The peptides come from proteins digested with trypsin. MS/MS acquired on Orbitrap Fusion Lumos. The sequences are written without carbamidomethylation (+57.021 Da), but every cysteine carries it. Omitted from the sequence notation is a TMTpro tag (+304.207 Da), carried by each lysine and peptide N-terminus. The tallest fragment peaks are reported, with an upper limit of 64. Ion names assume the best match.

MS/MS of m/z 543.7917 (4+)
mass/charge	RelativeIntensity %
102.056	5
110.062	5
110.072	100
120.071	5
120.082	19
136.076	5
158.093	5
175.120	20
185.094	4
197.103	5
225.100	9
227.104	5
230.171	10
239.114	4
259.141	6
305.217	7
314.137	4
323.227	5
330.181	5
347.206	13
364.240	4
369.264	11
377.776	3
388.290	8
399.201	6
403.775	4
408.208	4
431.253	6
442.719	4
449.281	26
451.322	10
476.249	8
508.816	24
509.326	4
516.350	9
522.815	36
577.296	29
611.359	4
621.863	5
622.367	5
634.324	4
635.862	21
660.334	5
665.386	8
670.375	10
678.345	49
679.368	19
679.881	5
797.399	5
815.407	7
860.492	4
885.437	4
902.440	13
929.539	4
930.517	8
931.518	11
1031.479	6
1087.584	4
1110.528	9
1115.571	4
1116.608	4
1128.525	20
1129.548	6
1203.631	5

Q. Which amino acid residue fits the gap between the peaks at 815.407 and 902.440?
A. With a residue mass of 87.032, serine (S) matches the gap of 87.033.

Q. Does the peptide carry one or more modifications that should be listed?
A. No reportable modification.

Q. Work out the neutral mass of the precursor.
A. 2171.138 Da. Working: subtract the proton mass 1.00728 from the m/z, then multiply by 4.

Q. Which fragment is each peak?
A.
y1: 175.120
y3: 347.206
y4: 476.249
y5: 577.296
y6: 678.345
y7: 815.407
y7^2+: 408.208
y8: 902.440
y9: 1031.479
y10: 1128.525
b1^2+: 369.264
b2^2+: 449.281
b3^2+: 522.815
b5^2+: 635.862
y1-NH3: 158.093
y2-NH3: 259.141
y3-NH3: 330.181
y6-H2O: 660.334
y7-H2O: 797.399
y7-H2O^2+: 399.201
y8-H2O^2+: 442.719
y10-H2O: 1110.528
b6-H2O^2+: 670.375
internal SH-CO: 197.103
internal SH: 225.100
internal PE: 227.104
internal HT: 239.114
internal PES: 314.137
immonium E: 102.056
immonium H: 110.072
immonium F: 120.082
tag ion: 305.217

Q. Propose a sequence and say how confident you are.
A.
#1 KCFPESHTTEATR (99%)

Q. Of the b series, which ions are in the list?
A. b1, b2, b3 and b5.

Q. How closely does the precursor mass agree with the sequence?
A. theoretical_mz=543.7895; error=+4.0 ppm.

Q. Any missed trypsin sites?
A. n = 1; after K1.